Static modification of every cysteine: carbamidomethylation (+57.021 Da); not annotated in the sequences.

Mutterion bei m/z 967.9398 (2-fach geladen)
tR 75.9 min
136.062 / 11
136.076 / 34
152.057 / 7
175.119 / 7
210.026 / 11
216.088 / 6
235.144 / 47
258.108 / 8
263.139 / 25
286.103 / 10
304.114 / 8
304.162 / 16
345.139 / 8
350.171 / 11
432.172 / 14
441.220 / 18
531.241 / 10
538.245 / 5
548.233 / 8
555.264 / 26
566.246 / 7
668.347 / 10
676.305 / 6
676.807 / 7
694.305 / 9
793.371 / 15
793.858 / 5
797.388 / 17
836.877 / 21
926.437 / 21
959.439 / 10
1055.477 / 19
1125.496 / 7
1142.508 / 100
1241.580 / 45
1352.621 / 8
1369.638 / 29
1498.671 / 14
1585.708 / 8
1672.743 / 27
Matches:
- YVSSEQVSEEEINHER (almost certain, 99%)
PTMs: none
Molecular formula: C80H123N23O33
Theoretical neutral mass: 1933.8654 Da
Error: -0.2 ppm
Protein: Elongation factor Ts (tsf, P64054)
Protein positions: 192-207
Taxon: Staphylococcus aureus
Neutral mass: 1933.865 Da
Residues the ladder does not order: Y1-V2
Peak identities:
1142.51 y9
235.14 a2
1241.58 y10
136.08 Imm-Y
1369.64 y11
1672.74 y14
555.26 y4
263.14 b2
836.88 y14^2
926.44 y7
1055.48 y8
441.22 y3
797.39 y6
304.16 y2
793.37 b7
1498.67 y12
432.17 int. SSEQ
350.17 b3
286.10 int. SSE-H2O
668.35 y5
694.31 b6
258.11 int. EQ
1585.71 y13
1352.62 y11-NH3
304.11 int. SSE
548.23 b5-H2O
345.14 int. SEQ
676.81 y11-NH3^2
175.12 y1
566.25 b5

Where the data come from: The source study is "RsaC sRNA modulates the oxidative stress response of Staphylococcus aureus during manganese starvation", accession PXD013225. The biological source of the sample is Staphylococcus aureus. Recorded for this sample: material: cytoplasmic proteins; method: label-free nanoLC-MS/MS. Cleavage enzyme: trypsin.